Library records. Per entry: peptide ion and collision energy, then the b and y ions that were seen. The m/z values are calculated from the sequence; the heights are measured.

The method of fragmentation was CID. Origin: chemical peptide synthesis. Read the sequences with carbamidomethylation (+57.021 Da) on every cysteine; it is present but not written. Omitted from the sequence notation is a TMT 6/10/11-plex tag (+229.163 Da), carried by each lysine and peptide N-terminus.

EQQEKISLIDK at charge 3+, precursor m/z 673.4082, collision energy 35
(359.213 10%) = b1
(376.276 49%) = y1
(487.271 6%) = b2
(491.303 15%) = y2
(551.319 40%) = b5^2
(604.387 18%) = y3
(607.861 41%) = b6^2
(615.330 5%) = b3
(637.926 28%) = y7^2
(651.377 37%) = b7^2
(702.447 5%) = y8^2
(707.919 31%) = b8^2
(717.471 12%) = y4
(744.373 12%) = b4
(764.461 23%) = b9^2
(766.477 3%) = y9^2
(804.503 25%) = y5
(821.974 100%) = b10^2
(830.506 17%) = y10^2
(917.587 8%) = y6
(1101.630 1%) = b5
(1414.831 1%) = b8

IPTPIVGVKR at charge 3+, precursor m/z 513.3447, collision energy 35
(175.119 7%) = y1
(316.226 3%) = y3^2
(343.254 27%) = b1
(344.737 5%) = y4^2
(394.271 3%) = y5^2
(440.307 1%) = b2
(499.340 29%) = y7^2
(532.377 2%) = y2
(541.355 10%) = b3
(549.863 3%) = y8^2
(598.390 100%) = y9^2
(631.445 1%) = y3
(682.458 17%) = b9^2
(688.467 3%) = y4
(751.492 7%) = b5
(787.535 3%) = y5
(850.560 2%) = b6
(907.581 1%) = b7
(997.672 3%) = y7

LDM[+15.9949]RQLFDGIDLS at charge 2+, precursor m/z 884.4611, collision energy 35
(343.254 2%) = b1
(458.281 36%) = b2
(632.831 79%) = b8^2
(661.342 5%) = b9^2
(717.884 10%) = b10^2
(766.362 7%) = y7
(775.398 100%) = b11^2
(831.940 21%) = b12^2
(1264.656 2%) = b8
(1310.641 14%) = y11

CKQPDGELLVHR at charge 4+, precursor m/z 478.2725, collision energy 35
(175.119 5%) = y1
(206.127 2%) = y3^2
(213.143 2%) = y5^3
(262.669 6%) = y4^2
(312.178 13%) = y2
(313.507 3%) = y8^3
(319.211 10%) = y5^2
(374.233 5%) = b2^2
(411.246 44%) = y3
(412.243 20%) = y7^2
(438.262 30%) = b3^2
(469.756 18%) = y8^2
(486.789 1%) = b4^2
(507.630 4%) = y11^3
(518.283 2%) = y9^2
(524.330 31%) = y4
(544.302 17%) = b5^2
(572.813 17%) = b6^2
(579.324 4%) = b11^3
(582.312 2%) = y10^2
(637.414 100%) = y5
(693.876 66%) = b8^2
(750.418 16%) = b9^2
(799.952 3%) = b10^2
(823.478 1%) = y7

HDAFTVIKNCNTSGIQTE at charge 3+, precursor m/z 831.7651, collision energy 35
(249.108 2%) = y2
(367.229 1%) = b1
(377.167 5%) = y3
(401.208 2%) = b5^2
(450.742 2%) = b6^2
(482.256 3%) = b2
(490.251 2%) = y4
(507.285 3%) = b7^2
(547.272 3%) = y5
(553.293 2%) = b3
(634.304 4%) = y6
(685.913 23%) = b8^2
(700.362 8%) = b4
(735.352 5%) = y7
(740.867 5%) = y11^2
(742.935 22%) = b9^2
(797.409 9%) = y12^2
(801.409 22%) = b5
(822.950 15%) = b10^2
(849.395 1%) = y8
(879.972 4%) = b11^2
(897.467 2%) = y14^2
(900.478 4%) = b6
(930.496 18%) = b12^2
(971.001 1%) = y15^2
(974.012 20%) = b13^2
(1002.522 20%) = b14^2
(1009.425 3%) = y9
(1013.562 3%) = b7
(1059.064 100%) = b15^2
(1123.468 35%) = y10